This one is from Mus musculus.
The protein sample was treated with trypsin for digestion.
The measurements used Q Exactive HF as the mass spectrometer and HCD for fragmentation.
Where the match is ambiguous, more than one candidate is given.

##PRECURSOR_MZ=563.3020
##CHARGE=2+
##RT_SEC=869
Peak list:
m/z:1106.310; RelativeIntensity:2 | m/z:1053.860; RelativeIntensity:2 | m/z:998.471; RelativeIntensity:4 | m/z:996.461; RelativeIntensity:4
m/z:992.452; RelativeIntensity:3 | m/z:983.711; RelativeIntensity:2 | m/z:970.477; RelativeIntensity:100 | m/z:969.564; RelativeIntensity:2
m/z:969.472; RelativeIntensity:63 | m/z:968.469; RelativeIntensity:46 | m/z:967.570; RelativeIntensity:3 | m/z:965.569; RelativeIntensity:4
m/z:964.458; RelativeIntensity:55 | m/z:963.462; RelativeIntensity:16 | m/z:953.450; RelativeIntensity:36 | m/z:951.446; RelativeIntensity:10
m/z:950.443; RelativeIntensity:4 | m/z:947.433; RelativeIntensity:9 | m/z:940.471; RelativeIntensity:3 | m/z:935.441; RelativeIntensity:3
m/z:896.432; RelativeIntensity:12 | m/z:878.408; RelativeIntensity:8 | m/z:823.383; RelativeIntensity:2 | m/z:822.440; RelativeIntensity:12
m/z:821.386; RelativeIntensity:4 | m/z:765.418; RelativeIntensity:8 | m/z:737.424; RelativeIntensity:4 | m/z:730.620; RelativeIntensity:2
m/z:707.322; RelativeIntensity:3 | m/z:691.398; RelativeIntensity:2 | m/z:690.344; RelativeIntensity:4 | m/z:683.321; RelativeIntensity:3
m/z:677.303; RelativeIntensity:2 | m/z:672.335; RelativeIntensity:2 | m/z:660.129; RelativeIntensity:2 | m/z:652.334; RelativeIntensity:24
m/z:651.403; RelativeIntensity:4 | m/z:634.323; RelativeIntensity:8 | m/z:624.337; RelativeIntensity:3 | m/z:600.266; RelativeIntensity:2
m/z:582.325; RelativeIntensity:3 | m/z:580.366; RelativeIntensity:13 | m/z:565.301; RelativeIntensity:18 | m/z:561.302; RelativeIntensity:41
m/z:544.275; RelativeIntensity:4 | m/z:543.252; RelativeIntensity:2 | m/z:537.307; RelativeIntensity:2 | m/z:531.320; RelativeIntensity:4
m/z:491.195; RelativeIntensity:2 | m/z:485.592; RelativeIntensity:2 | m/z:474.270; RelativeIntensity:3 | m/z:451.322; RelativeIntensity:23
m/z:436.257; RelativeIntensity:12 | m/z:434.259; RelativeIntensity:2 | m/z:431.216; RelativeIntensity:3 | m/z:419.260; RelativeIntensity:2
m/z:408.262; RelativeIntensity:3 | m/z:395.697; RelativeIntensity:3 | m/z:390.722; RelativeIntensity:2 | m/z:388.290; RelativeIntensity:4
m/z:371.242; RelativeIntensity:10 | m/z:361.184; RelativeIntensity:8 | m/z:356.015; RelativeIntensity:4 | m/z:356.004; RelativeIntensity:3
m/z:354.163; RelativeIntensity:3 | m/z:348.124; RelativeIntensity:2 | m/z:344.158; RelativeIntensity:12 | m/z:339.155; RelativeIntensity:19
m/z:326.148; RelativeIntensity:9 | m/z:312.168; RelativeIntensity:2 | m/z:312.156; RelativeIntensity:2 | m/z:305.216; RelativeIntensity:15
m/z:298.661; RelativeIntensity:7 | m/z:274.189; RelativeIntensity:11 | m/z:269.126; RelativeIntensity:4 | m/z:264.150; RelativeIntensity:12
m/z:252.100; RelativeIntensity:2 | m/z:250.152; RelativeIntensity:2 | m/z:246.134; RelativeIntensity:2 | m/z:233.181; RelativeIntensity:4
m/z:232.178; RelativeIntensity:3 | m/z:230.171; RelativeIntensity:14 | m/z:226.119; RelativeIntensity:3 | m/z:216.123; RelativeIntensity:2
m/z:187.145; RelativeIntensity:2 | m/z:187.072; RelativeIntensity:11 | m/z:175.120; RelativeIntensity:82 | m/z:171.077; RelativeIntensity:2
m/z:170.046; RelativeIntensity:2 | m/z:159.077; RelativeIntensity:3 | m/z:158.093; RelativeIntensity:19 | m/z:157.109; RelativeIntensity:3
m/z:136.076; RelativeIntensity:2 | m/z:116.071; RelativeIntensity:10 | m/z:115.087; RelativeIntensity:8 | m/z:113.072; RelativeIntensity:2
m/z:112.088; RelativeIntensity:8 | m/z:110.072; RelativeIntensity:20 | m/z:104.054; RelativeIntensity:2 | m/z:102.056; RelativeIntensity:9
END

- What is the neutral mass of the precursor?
  1124.589 Da; that is (m/z − 1.00728) times 2.

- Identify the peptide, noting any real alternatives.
  [+304.2071]-MESLGER
Confidence: high

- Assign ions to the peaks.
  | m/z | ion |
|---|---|
| 175.12 | y1 |
| 561.30 | y5 |
| 652.33 | b3 |
| 158.09 | y1-NH3 |
| 565.30 | b2 |
| 305.22 | intact tag |
| 344.16 | y3-NH3 |
| 822.44 | b5 |
| 436.26 | b1 |
| 102.06 | imm. E |
| 634.32 | b3-H2O |
| 361.18 | y3 |
| 112.09 | imm. R-NH3 |
| 765.42 | b4 |
| 737.42 | a4 |
| 544.28 | y5-NH3 |
| 690.34 | y6 |
| 408.26 | a1 |
| 474.27 | y4 |
| 157.11 | y1-H2O |
| 624.34 | a3 |
| 104.05 | imm. M |
| 672.34 | y6-H2O |
| 537.31 | a2 |